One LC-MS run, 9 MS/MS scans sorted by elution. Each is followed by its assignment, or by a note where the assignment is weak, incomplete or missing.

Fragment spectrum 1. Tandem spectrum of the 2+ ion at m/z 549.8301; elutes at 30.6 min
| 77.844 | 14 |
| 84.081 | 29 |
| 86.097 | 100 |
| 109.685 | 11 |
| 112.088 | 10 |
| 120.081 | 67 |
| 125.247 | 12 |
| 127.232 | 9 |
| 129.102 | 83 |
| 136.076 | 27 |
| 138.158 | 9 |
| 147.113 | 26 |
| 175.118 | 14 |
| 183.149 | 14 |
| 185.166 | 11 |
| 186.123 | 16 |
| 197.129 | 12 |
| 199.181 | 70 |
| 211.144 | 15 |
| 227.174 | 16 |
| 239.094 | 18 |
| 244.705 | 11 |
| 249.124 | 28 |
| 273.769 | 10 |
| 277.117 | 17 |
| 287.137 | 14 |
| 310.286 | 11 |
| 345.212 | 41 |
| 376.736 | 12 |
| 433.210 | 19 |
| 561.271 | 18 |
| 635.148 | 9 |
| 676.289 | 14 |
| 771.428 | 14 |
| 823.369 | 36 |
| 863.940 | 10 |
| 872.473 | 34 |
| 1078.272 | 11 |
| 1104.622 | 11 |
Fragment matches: 84.081 is K-NH3 immonium, 86.097 is L/I immonium, 129.102 is y1-H2O, 147.113 is y1, 199.181 is a2, 227.174 is b2, 345.212 is y3, 771.428 is y7, 872.473 is y8
Sequence: LLTGQLQPTK
Estimated probability: 90%
Calculated mass: 1097.6445 Da | Bonds covered: 4 of 9 | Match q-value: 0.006 | Order not shown by the fragments: G4-Q7, P8-T9

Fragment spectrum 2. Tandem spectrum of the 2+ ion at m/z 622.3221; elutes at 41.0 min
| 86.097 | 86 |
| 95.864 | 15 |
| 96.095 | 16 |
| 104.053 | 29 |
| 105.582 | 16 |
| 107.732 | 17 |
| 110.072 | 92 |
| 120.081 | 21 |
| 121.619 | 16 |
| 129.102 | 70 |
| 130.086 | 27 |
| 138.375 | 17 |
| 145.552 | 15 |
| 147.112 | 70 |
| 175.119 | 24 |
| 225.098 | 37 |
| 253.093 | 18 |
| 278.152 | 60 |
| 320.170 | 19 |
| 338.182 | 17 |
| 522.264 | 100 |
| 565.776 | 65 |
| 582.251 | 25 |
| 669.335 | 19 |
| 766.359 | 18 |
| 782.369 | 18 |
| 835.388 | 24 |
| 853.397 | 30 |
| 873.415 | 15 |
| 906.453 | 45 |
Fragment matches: 86.097 is L/I immonium, 104.053 is M immonium, 110.072 is H immonium, 129.102 is y1-H2O, 130.086 is y1-NH3, 147.112 is y1, 225.098 is internal-SH, 253.093 is internal-HD, 278.152 is y2, 320.170 is b3-H2O, 338.182 is b3, 522.264 is y9++, 565.776 is y10++, 582.251 is b5, 782.369 is b7, 835.388 is b8-H2O, 853.397 is b8, 906.453 is y8
Sequence: ISHDELSALMK
Estimated probability: 99%
Calculated mass: 1242.6278 Da | Bonds covered: 8 of 10 | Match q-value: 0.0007 | Order not shown by the fragments: D4-E5, L6-S7

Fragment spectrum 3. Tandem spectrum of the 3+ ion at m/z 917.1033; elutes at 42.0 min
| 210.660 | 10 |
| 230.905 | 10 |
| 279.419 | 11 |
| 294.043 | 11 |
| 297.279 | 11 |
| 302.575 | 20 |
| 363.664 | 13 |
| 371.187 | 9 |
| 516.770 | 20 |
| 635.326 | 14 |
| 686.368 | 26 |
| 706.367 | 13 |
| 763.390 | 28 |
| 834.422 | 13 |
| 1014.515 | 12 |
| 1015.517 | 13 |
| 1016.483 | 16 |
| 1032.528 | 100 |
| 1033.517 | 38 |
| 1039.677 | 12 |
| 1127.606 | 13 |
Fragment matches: 516.770 is y12++, 635.326 is y7, 706.367 is y8, 763.390 is y9, 834.422 is y10, 1014.515 is y12-H2O, 1015.517 is y12-NH3, 1016.483 is b11, 1032.528 is y12
Sequence: TVDSGVESGIAPEDTTSAPTAGATGASATK
Estimated probability: 60%
Also possible: something else, probability 40%

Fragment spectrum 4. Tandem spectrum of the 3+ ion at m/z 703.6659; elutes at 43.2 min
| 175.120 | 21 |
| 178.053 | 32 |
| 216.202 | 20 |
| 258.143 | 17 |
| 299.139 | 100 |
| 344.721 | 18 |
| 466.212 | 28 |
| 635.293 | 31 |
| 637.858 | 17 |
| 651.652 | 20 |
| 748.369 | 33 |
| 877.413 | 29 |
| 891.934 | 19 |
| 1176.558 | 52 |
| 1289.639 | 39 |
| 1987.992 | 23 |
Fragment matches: 175.120 is y1, 299.139 is a2, 635.293 is y5, 748.369 is y6, 877.413 is y7, 891.934 is y16++, 1176.558 is y10, 1289.639 is y11
Sequence: YYGGNQHIDAIELTC[Carbamidomethyl]QAR
Estimated probability: 90%
Calculated mass: 2107.9745 Da | Bonds covered: 7 of 17 | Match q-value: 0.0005 | Order not shown by the fragments: G3-H7, D9-I11, T14-A17

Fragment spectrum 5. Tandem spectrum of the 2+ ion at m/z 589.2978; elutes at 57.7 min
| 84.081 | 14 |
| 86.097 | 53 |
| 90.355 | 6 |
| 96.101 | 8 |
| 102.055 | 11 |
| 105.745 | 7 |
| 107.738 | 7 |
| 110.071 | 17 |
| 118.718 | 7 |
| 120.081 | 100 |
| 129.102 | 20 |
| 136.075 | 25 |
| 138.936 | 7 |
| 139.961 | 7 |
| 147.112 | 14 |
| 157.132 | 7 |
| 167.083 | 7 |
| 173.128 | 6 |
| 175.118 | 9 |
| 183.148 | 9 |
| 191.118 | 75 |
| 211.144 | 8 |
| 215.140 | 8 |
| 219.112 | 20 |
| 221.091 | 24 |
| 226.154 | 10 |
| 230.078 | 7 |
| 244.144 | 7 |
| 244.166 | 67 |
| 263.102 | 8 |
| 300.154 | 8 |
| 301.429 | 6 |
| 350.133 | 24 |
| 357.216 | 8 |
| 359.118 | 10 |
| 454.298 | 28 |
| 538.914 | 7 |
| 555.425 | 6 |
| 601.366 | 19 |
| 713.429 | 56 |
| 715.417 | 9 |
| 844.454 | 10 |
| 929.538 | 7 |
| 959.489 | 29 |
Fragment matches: 84.081 is K-NH3 immonium, 86.097 is L/I immonium, 102.055 is E immonium, 120.081 is F immonium, 129.102 is y1-H2O, 147.112 is y1, 183.148 is internal-PL-CO, 191.118 is a2, 211.144 is internal-PL, 219.112 is b2, 226.154 is y2-H2O, 230.078 is internal-DN, 244.166 is y2, 263.102 is internal-FD, 359.118 is internal-DNE, 454.298 is y4, 601.366 is y5, 844.454 is y7, 959.489 is y8
Sequence: AFDNEFPLPK
Estimated probability: 99%
Calculated mass: 1176.5815 Da | Bonds covered: 6 of 9 | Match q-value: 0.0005 | Order not shown by the fragments: A1-F2, N4-E5, P7-L8

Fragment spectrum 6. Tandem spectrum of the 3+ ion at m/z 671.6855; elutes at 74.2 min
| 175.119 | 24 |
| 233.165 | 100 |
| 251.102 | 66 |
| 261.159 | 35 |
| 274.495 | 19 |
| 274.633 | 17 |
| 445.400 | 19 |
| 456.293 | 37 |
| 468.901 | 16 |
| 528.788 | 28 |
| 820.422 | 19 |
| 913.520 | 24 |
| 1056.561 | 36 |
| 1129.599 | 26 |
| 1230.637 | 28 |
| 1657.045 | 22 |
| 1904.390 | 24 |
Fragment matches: 175.119 is y1, 233.165 is a2, 261.159 is b2, 456.293 is y4, 913.520 is y8, 1129.599 is y10, 1230.637 is y11
Sequence: FIIDFFTTDQSNKPIAR
Estimated probability: 90%
Calculated mass: 2012.0367 Da | Bonds covered: 6 of 16 | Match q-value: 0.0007 | Order not shown by the fragments: F1-I2, I3-F6, T8-D9, Q10-K13, P14-A16

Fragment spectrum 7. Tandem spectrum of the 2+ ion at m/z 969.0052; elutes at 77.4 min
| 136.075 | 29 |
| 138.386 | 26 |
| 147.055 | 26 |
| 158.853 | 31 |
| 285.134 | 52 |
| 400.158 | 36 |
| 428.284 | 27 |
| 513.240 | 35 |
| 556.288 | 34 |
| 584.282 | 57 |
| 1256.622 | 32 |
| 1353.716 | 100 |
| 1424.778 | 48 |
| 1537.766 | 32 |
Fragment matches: 285.134 is b2, 400.158 is b3, 513.240 is b4, 556.288 is a5, 584.282 is b5, 1353.716 is y13, 1424.778 is y14
Sequence: HFDIAPPDELALELAGTK
Estimated probability: 60%
Also possible: something else, probability 40%

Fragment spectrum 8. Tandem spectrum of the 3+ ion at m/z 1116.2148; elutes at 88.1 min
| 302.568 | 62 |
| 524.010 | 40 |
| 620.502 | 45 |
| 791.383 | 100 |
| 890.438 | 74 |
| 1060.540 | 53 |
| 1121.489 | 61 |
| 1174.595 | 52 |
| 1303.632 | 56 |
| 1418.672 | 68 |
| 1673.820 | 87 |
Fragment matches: 791.383 is y7, 890.438 is y8, 1060.540 is y10, 1121.489 is b11, 1174.595 is y11, 1303.632 is y12, 1418.672 is y13, 1673.820 is b17
Sequence: NFTVGDATGEEPVSGIVAAIDENGLVSALDETR
Estimated probability: 60%
Also possible: something else, probability 40%

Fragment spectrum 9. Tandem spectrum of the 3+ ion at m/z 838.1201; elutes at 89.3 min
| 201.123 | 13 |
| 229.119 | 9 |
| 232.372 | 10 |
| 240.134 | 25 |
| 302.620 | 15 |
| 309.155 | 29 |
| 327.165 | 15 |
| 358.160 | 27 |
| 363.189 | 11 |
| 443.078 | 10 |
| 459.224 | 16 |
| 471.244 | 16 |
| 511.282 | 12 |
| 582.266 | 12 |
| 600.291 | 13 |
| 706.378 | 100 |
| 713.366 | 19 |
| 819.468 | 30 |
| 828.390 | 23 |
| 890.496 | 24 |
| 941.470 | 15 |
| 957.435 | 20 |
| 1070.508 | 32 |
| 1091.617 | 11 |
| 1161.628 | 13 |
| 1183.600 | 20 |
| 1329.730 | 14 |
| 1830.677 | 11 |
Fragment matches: 201.123 is internal-SL, 240.134 is internal-PAA, 327.165 is internal-PAAS, 358.160 is internal-LED, 363.189 is y3, 471.244 is b4, 511.282 is internal-PAASLA, 706.378 is y6, 713.366 is b6, 819.468 is y7, 828.390 is b7, 890.496 is y8, 941.470 is b8, 1070.508 is b9, 1161.628 is y11, 1183.600 is b10, 1329.730 is y13
Sequence: ILEDLEDIEIPAASLAIPVFDTK
Estimated probability: 90%
Calculated mass: 2511.3360 Da | Bonds covered: 11 of 22 | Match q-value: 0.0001 | Order not shown by the fragments: I1-D4, L5-E6, P11-A12, A13-L15, P18-F20, D21-K23

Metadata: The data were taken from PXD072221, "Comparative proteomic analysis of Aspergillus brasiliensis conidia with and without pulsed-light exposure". The origin of the sample is Aspergillus brasiliensis CBS 101740. Shotgun proteomics compared Aspergillus brasiliensis conidia exposed to a high-fluence pulsed-light treatment (xenon lamp) with untreated conidia, to assess molecular alterations such as oxidative damage. Four biological replicates per condition, label-free. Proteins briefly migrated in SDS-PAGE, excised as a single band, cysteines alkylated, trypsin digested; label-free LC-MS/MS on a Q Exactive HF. Conditions of this sample: strain: CBS 101740; material: conidia; treatment: pulsed light; dose: 1.24 J/cm2. Proteins were cut into peptides with trypsin. Data were collected on Q Exactive HF.